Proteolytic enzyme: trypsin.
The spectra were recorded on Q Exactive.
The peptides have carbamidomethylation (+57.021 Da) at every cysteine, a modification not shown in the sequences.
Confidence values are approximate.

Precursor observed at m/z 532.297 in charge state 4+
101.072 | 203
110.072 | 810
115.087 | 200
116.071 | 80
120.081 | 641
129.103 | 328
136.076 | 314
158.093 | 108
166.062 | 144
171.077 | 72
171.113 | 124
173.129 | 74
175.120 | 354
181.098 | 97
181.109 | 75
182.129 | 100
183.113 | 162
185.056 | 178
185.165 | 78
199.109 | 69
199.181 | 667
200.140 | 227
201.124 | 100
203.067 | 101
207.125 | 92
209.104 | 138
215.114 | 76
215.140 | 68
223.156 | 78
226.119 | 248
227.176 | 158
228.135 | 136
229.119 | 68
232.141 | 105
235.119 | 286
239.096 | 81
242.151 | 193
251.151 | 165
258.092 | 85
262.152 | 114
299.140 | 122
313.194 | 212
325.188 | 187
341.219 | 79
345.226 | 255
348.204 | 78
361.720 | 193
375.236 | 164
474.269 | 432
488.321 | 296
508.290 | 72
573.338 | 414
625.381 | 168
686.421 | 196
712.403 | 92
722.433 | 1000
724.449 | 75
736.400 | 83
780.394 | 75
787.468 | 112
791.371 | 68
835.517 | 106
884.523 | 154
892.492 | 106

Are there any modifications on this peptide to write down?
No modification to report.

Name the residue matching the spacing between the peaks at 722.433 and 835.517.
The gap equals 113.084 and corresponds to leucine or isoleucine (L/I), which has a residue mass of 113.084.

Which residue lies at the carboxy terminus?
Arginine, R.

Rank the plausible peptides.
LLQVLHADSGPCLPHLLSR
Assignment confidence: 99%

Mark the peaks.
y1 +R	175.120
y2 +S	262.152
y3 +L	375.236
y4 +L	488.321
y5 +H	625.381
y5++	313.194
y6 +P	722.433
y6++	361.720
y7 +L	835.517
y14++	780.394
b2 +LL	227.176
y1-NH3	158.093
a2	199.181
int(LQV)	341.219
int(LPH)	348.204
Q immonium	101.072
H immonium	110.072
Probable co-eluting peptide: KAPQVSTPTLVEIGR, charge 3, m/z 532.65; its peaks: b2 200.140, y2 232.141, y3 345.226, y4 474.269, y5 573.338, y6 686.421, b7 712.403, y7 787.468, y8 884.523